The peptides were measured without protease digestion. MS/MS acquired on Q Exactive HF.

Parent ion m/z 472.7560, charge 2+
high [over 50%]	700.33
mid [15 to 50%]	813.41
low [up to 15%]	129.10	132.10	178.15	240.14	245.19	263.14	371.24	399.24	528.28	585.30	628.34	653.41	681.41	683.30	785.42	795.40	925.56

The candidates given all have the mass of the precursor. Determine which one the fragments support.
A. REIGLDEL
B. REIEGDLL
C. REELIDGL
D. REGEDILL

Option B.

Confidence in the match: 99%
Fragment matches: y1 (132.10) | y2 (245.19) | a3 (371.24) | b3 (399.24) | b4 (528.28) | b5 (585.30) | b6-NH3 (683.30) | b6 (700.33) | a7 (785.42) | b7-H2O (795.40) | b7 (813.41)